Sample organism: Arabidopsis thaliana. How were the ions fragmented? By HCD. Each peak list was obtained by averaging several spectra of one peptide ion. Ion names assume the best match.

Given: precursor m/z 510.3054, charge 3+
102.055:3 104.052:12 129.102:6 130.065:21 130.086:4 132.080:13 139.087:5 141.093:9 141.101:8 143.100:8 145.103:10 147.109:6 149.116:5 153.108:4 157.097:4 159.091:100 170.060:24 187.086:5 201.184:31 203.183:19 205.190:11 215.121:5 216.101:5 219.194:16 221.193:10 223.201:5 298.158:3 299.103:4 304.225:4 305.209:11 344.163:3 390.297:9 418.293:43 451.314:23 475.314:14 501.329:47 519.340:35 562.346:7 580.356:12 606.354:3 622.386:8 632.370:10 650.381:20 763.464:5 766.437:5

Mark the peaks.
451.314 y1
580.356 y2
766.437 y3
418.293 b1
519.340 b2
650.381 b3
763.464 b4
562.346 y2-H2O
501.329 b2-H2O
632.370 b3-H2O
390.297 a1
622.386 a3
102.055 imm E
104.052 imm M
159.091 imm W
305.209 intact tag

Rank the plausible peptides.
{"[iTRAQ8plex]-ITMIWEK[iTRAQ8plex]": "confident"}